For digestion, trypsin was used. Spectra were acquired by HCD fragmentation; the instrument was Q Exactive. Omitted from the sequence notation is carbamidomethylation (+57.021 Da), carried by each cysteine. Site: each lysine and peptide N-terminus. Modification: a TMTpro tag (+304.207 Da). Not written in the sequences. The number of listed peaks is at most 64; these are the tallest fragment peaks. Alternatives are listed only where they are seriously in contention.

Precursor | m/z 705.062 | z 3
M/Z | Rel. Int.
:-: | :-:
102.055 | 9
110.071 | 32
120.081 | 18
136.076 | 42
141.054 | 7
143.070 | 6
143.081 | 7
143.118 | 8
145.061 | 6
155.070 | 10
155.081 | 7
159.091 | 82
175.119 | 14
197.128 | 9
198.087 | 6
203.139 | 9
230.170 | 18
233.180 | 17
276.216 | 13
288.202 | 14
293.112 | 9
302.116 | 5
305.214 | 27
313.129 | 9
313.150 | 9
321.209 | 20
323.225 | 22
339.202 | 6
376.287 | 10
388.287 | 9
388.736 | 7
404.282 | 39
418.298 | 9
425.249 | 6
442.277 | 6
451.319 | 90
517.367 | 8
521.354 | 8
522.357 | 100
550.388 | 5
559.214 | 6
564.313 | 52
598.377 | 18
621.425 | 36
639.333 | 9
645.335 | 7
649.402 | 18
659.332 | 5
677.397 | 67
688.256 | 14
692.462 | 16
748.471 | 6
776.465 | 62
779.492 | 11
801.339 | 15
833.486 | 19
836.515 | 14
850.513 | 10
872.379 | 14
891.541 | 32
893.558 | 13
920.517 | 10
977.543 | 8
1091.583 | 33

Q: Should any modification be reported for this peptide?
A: The answer is no.

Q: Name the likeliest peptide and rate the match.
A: VCIVGSGNWGSAVAK (confidence 99%)

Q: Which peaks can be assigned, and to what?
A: 145.06 -> GS internal, 159.09 -> imm(W), 305.21 -> whole tag, 376.29 -> a1, 404.28 -> b1, 451.32 -> y1, 522.36 -> y2, 564.31 -> b2, 621.43 -> y3, 649.40 -> a3, 677.40 -> b3, 692.46 -> y4, 748.47 -> a4, 776.47 -> b4, 779.49 -> y5, 833.49 -> b5, 836.52 -> y6, 920.52 -> b6, 977.54 -> b7, 1091.58 -> b8

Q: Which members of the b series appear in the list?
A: b1, b2, b3, b4, b5, b6, b7 and b8.